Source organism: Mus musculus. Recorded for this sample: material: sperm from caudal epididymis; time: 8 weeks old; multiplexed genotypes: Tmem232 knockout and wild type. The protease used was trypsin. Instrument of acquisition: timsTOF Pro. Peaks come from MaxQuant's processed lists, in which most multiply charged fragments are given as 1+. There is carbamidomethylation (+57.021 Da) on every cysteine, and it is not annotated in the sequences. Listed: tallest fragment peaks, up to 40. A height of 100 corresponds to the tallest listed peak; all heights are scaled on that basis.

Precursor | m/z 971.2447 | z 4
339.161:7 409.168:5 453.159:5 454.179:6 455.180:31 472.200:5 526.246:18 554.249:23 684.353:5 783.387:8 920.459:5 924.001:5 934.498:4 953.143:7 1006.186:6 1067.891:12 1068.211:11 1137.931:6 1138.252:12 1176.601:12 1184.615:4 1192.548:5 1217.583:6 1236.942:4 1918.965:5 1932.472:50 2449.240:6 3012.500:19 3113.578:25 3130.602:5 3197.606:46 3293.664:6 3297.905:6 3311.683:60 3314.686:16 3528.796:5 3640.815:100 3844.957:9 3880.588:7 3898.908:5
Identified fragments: y32 at 3640.815; y29 at 3311.683; b4-NH3 at 455.180; b5-NH3 at 554.249; y26 at 3012.500; y13++ at 783.387; b3-H2O at 339.161; y29-H2O at 3293.664; y3 at 453.159; b4 at 472.200; b6 at 684.353; y10 at 1192.548
Candidate: QIDDVLSVASVRPAVLQVECHPYLAQNELIAHCH, probability 60%
Measured neutral mass: 3880.950 Da